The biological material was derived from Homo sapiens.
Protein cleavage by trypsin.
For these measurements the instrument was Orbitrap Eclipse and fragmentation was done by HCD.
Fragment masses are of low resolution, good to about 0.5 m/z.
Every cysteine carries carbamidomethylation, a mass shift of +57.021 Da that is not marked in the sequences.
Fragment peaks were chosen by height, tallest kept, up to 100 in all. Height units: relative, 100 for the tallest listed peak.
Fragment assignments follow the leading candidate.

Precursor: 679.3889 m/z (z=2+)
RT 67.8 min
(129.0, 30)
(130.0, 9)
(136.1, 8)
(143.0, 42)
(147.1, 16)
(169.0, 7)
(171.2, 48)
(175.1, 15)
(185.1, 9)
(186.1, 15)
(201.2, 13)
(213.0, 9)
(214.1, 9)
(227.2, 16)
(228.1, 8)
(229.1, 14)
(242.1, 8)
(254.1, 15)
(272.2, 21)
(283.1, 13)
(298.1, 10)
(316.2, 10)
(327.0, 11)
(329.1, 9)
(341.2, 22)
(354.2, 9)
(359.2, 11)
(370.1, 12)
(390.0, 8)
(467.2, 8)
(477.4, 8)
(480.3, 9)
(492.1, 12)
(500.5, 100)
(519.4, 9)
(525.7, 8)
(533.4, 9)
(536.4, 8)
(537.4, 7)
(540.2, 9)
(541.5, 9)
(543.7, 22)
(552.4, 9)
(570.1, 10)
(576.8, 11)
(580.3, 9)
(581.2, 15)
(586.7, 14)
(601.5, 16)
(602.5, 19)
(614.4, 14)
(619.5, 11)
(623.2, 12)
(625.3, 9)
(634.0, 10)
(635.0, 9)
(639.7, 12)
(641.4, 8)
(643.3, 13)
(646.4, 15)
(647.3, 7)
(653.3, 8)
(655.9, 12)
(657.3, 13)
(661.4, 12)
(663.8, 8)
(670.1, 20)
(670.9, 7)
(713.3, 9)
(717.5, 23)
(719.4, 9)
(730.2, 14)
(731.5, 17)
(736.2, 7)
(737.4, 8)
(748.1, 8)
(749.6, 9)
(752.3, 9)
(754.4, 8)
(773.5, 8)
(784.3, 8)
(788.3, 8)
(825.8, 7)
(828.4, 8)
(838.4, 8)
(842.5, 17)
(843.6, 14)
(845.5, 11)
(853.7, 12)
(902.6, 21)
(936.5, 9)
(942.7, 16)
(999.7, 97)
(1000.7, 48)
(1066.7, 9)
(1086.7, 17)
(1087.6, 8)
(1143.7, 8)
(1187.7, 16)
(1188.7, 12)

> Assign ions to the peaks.
147.1 (y1 +K), 533.4 (y5), 646.4 (y6 +L), 717.5 (y7 +A), 845.5 (y8 +Q), 902.6 (y9 +G), 999.7 (y10 +P), 500.5 (y10²⁺), 1086.7 (y11 +S), 1187.7 (y12 +T), 171.2 (b2 +AV), 272.2 (b3 +T), 359.2 (b4 +S), 641.4 (b7 +PGQ), 254.1 (b3-H2O), 341.2 (b4-H2O), 143.0 (a2), 647.3 (y6 M+1), 1000.7 (y10 M+1), 1087.6 (y11 M+1), 1188.7 (y12 M+1)

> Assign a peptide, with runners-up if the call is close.
AVTSPGQALSTVVK, 0.99

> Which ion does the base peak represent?
The peak at m/z 500.5 is y10²⁺: the last 10 residues (PGQALSTVVK), charge 2+.